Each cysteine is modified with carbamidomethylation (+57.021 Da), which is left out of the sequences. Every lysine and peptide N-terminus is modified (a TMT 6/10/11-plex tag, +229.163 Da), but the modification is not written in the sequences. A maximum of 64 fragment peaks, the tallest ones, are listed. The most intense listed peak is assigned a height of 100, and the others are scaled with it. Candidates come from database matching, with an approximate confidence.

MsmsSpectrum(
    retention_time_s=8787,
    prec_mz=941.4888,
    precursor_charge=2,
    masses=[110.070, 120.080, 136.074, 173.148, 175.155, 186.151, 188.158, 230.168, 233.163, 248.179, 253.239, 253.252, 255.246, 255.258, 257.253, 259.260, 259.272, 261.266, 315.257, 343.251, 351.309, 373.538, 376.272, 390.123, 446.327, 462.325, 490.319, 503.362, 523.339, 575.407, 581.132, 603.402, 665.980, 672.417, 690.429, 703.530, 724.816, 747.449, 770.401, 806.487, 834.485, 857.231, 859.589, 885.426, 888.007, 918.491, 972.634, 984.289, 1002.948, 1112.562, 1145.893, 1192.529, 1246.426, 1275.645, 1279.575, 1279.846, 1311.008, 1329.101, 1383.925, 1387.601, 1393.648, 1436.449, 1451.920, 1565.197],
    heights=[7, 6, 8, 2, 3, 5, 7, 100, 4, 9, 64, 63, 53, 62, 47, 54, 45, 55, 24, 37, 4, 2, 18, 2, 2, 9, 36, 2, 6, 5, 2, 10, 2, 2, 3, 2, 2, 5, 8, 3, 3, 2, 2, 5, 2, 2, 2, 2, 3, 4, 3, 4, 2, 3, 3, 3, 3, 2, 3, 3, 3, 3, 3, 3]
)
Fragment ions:
376.272,y1 +K
523.339,y2 +F
770.401,y4 +CS
885.426,y5 +D
1192.529,y8 +GSY
1279.575,y9 +S
343.251,b1 +L
490.319,b2 +F
603.402,b3 +I
690.429,b4 +S
747.449,b5 +G
834.485,b6 +S
1112.562,b8 +YD
672.417,b4-H2O
315.257,a1
462.325,a2
575.407,a3
806.487,a6
120.080,Imm-F
136.074,Imm-Y
230.168,cleaved tag
ID: LFISGSYDCSFK (confidence 0.99)
Modifications: only the fixed ones | Formula: C81[13C]8H134N16[15N]2O24S | Bond coverage: 10 of 11 | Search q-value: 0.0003 | Protein match: Uncharacterized protein (MGAL_10B078246, A0A8B6HCY5) | Protein positions: 237-248 | Precursor neutral mass: 1880.963 Da

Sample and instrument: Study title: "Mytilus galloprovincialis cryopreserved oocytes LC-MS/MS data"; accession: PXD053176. The sample was prepared from Mytilus galloprovincialis. Conditions of this sample: material: oocytes; multiplexed conditions: seawater control, DMSO 1.5 M, ethylene glycol 1.5 M, each cryoprotectant with flash freezing or monitored slow freezing; fraction: 7. Digest: trypsin. Which instrument? LTQ Orbitrap Elite.